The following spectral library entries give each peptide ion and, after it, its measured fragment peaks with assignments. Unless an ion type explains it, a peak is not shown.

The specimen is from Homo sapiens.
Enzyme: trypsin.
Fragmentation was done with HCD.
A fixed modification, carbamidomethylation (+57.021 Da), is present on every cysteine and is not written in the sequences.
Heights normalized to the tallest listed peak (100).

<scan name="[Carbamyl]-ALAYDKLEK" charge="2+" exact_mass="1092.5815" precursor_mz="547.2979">
<mass_to_charge>84.045 84.081 86.097 87.056 88.040 102.055 115.050 129.102 130.086 136.076 147.113 157.133 185.128 200.139 207.113 228.134 235.107 244.129 258.144 276.155 279.096 299.171 350.134 371.228 389.238 398.216 407.191 433.734 463.220 478.231 486.256 490.275 499.321 517.334 520.276 538.782 632.362 777.411 795.423 801.409 866.459 979.551</mass_to_charge>
<ab>2.0 14.6 100.0 10.9 2.0 1.7 18.9 25.9 8.4 13.2 13.5 30.1 16.6 23.0 6.4 46.2 2.6 8.5 6.2 5.4 1.8 9.6 3.0 2.1 7.2 4.0 3.5 7.2 1.0 3.0 2.4 3.3 1.3 11.3 6.9 1.0 10.6 1.6 18.7 5.3 22.3 2.3</ab>
<ion>"immonium E-H2O" "immonium K-NH3" "immonium L/I" "a1" "immonium D" "immonium E" "b1" "y1-H2O" "y1-NH3" "immonium Y" "y1" "internal LA-CO" "internal LA" "a2" "internal AY-CO" "b2" "internal AY" "internal DK" "y2-H2O" "y2" "internal YD" "b3" "internal AYD" "y3-H2O" "y3" "y6++" "internal YDK" "y7++" "internal LAYD" "internal AYDK" "internal DKLE" "y8++" "y4-H2O" "y4" "internal YDKL" "precursor-NH3++" "y5" "y6-H2O" "y6" "b7-NH3" "y7" "y8"</ion>
</scan>
Assignment confidence: almost certain

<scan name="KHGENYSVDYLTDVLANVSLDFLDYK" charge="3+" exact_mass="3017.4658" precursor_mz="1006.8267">
<mass_to_charge>120.081 129.102 136.076 147.113 310.175 330.165 425.203 597.265 597.766 653.806 695.331 752.841 761.840 800.382 811.379 867.919 895.448 903.441 913.471 915.440 1000.498 1030.465 1099.572 1193.525 1213.615 1284.651 1397.735</mass_to_charge>
<ab>47.1 54.3 100.0 32.8 24.2 21.2 28.5 23.5 24.4 41.7 23.4 32.1 78.4 32.7 51.3 30.2 49.7 25.0 34.8 23.3 90.0 25.7 29.9 28.3 53.2 70.5 43.2</ab>
<ion>"immonium F" "y1-H2O" "immonium Y" "y1" "y2" "internal LTD" "y3" "b10++" "b10++ isotope" "b11++" "b12-H2O++" "b13-H2O++" "b13++" "y6" "b14++" "b15++" "y7-H2O" "b16++" "y7" "b8" "y8" "b9" "y9" "b10" "y10" "y11" "y12"</ion>
</scan>
Assignment confidence: almost certain

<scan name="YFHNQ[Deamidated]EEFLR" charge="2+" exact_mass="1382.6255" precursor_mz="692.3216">
<mass_to_charge>110.072 120.082 136.076 158.093 175.119 252.111 283.145 285.136 430.190 435.273 448.200 537.254 564.315 822.404 919.424 936.445 1073.501</mass_to_charge>
<ab>68.2 15.0 31.8 7.2 29.9 9.3 28.1 13.9 14.5 27.0 26.2 78.2 31.1 33.9 27.5 100.0 33.3</ab>
<ion>"immonium H" "immonium F" "immonium Y" "y1-NH3" "y1" "internal HN" "a2" "internal FH" "b3-H2O" "y3" "b3" "y8++" "y4" "y6" "y7-NH3" "y7" "y8"</ion>
</scan>
Assignment confidence: almost certain

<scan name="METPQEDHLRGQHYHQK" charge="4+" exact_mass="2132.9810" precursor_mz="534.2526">
<mass_to_charge>110.072 129.102 130.086 147.113 171.113 199.108 203.102 213.087 226.119 231.098 233.095 257.161 258.145 261.090 266.124 275.172 355.161 362.138 412.230 443.970 444.220 470.188 529.749 559.275 575.292 583.811 591.624 591.958 625.307 625.640 643.828 652.341 709.854 712.347 765.866 774.373 829.395 829.892 838.406 877.929 878.427 886.934</mass_to_charge>
<ab>10.2 9.6 2.8 6.5 4.5 2.5 6.0 6.2 9.0 4.2 39.7 5.6 11.5 37.4 2.3 6.1 2.1 7.3 9.4 2.1 4.5 7.3 5.0 2.3 6.5 2.3 73.7 100.0 23.8 33.7 2.5 14.2 9.8 2.8 10.4 21.0 11.1 17.9 21.2 2.4 5.3 24.8</ab>
<ion>"immonium H" "y1-H2O" "y1-NH3" "y1" "internal TP-CO" "internal TP" "internal ET-CO" "internal ET-H2O" "internal PQ" "internal ET" "a2" "y2-H2O" "y2-NH3" "b2" "internal QH" "y2" "internal PQE" "b3" "y3" "y14++++" "y14++++ isotope" "internal PQED" "precursor-H2O++++" "y13+++" "y4" "y9++" "y14+++" "y14+++ isotope" "y15+++" "y15+++ isotope" "y10-NH3++" "y10++" "y11++" "y5" "y12-NH3++" "y12++" "y13-H2O++" "y13-NH3++" "y13++" "y14-H2O++" "y14-NH3++" "y14++"</ion>
</scan>
Assignment confidence: almost certain